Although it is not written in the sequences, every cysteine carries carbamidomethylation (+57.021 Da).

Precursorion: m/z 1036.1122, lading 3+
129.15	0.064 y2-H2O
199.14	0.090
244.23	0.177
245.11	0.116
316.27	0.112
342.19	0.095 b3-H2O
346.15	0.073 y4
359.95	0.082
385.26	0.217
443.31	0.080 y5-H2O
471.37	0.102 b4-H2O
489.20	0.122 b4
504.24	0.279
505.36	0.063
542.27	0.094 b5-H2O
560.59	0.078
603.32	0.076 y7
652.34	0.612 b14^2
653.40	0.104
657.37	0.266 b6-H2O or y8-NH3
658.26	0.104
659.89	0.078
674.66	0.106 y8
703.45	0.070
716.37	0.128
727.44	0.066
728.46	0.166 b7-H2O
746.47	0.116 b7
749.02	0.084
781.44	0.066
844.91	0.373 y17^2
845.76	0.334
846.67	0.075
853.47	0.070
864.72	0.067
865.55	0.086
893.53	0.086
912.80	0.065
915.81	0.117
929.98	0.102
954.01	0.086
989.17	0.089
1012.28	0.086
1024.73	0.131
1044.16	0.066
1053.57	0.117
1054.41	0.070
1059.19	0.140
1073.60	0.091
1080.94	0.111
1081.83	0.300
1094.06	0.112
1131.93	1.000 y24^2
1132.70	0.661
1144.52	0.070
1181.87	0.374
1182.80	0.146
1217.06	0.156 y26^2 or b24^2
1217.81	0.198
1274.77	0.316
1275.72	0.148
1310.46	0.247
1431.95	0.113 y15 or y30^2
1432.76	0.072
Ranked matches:
1. EDDEADAVTGGAATDEKPSESNNEAAADKAAG 0.90
Mods: none
Intensity explained: 36%
Backbone bonds with an ion: 8 of 31
From protein: Trigger factor (tig, A9W5F4)
Neutral mass: 3105.315 Da
Specificity: one end was not made by the enzyme
Residues the ladder does not order: E1-E4, A5-A7, T9-T14, E16-E24, A26-D28, K29-G32

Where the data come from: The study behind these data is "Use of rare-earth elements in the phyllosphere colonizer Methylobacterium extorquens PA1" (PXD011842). The sample is from Methylorubrum extorquens PA1. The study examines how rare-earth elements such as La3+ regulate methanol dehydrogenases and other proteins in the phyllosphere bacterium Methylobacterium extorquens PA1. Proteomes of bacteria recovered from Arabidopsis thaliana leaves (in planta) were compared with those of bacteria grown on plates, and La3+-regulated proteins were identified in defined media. Proteolysis: trypsin. For these measurements the instrument was Orbitrap Fusion and fragmentation was done by HCD. MS2 resolution: low (0.5 m/z tolerance).